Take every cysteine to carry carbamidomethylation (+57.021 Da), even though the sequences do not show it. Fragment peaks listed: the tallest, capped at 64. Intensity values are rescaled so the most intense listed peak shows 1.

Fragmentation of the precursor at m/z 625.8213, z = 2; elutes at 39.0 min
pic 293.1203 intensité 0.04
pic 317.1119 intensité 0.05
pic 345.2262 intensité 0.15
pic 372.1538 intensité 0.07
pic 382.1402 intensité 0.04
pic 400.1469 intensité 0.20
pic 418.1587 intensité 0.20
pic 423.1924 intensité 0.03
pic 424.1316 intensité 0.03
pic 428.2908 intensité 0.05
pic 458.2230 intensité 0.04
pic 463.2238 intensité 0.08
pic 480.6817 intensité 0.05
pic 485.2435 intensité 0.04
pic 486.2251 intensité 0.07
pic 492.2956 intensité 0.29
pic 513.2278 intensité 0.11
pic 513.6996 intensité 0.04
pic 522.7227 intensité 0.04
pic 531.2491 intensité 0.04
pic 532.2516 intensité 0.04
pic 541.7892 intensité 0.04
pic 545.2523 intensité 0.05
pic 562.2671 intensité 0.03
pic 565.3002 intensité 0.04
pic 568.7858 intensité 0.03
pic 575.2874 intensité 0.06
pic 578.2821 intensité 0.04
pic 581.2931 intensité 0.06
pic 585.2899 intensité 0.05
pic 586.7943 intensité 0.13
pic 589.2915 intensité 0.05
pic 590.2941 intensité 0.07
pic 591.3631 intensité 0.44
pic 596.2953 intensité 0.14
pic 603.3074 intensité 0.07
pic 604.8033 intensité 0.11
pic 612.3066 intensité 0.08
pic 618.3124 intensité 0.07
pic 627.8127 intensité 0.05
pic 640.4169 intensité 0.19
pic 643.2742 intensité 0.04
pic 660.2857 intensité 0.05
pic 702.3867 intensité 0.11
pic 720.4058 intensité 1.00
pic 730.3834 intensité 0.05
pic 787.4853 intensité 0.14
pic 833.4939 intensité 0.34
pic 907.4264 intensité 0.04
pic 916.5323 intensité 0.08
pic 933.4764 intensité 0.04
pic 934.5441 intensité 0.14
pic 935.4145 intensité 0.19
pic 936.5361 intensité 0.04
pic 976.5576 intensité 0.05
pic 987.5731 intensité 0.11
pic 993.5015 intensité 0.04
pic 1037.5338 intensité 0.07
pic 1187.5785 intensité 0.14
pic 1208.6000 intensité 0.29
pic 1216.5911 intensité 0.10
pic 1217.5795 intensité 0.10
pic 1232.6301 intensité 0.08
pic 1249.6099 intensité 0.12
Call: DSNTIEVFIGR [very high]
Molecular formula: C54H87N15O19 | Precursor error: -1.8 ppm | Backbone bonds with an ion: 6 of 10 | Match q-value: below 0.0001 | Source protein: Two-component response regulator (CCNA_02854, A0A0H3CBM5) | Residues the ladder does not order: D1-N3, I9-R11
Fragment assignments: b(3) = 317.1119 | y(3) = 345.2262 | b(4)-H2O = 400.1469 | b(4) = 418.1587 | y(4) = 492.2956 | b(5)-H2O = 513.2278 | b(5) = 531.2491 | y(5) = 591.3631 | b(6) = 660.2857 | y(6)-H2O = 702.3867 | y(6) = 720.4058 | y(7) = 833.4939 | y(8)-H2O = 916.5323 | y(8) = 934.5441
Probable co-eluting peptide: YVAEFPVAVVR, 2+, precursor 625.35. Ions: b(4) = 463.2238 | y(6) = 640.4169 | y(7) = 787.4853 | y(9) = 987.5731

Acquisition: The origin of the sample is Caulobacter vibrioides NA1000. The protein sample was treated with trypsin for digestion. Recorded on timsTOF Pro.